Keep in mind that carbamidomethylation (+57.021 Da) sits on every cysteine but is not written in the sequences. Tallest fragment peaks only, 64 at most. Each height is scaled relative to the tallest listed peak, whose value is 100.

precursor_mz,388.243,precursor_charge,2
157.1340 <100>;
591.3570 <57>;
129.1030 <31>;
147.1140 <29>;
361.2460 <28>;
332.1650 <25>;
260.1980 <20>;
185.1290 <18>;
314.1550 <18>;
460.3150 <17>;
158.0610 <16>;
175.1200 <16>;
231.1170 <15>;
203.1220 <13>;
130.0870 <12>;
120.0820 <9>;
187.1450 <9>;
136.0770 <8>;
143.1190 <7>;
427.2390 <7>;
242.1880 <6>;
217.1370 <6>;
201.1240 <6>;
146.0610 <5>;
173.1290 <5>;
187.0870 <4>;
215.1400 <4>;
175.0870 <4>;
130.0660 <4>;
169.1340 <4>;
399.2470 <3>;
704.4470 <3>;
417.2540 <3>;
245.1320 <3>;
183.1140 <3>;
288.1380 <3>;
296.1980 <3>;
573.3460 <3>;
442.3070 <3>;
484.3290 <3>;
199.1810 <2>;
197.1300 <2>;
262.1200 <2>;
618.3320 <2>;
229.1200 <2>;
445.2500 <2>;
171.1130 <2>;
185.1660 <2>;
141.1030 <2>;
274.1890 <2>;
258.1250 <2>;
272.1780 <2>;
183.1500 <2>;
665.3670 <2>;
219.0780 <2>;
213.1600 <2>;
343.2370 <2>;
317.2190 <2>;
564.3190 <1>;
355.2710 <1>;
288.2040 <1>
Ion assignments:
129.1030 → y1-H2O
130.0870 → y1-NH3
147.1140 → y1
157.1340 → a2
173.1290 → int(VT-CO)
183.1140 → int(VT-H2O)
185.1290 → b2
187.1450 → int(TL-CO)
197.1300 → int(TL-H2O)
201.1240 → int(VT)
203.1220 → int(MV-CO)
215.1400 → int(TL)
217.1370 → int(IM-CO)
231.1170 → int(MV)
242.1880 → y2-H2O
245.1320 → int(IM)
260.1980 → y2
314.1550 → int(MVT-H2O)
332.1650 → int(MVT)
343.2370 → y3-H2O
361.2460 → y3
442.3070 → y4-H2O
445.2500 → int(IMVT)
460.3150 → y4
573.3460 → y5-H2O
591.3570 → y5
704.4470 → y6
Call: AIMVTLK (99%)
Calculated mass: 774.4673 Da
Intensity explained: 77%
Cleavages seen: 6 of 6
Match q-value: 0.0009

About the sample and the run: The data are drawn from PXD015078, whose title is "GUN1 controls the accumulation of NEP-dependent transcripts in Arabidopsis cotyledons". The sample comes from Arabidopsis thaliana. Sample conditions: strain: Col-0; genotype: wild type; material: seedlings (cotyledons); treatment: lincomycin; time: 6 days after sowing; extract: soluble protein fraction. Digestion of the proteins employed trypsin. The peptides were measured on Q Exactive.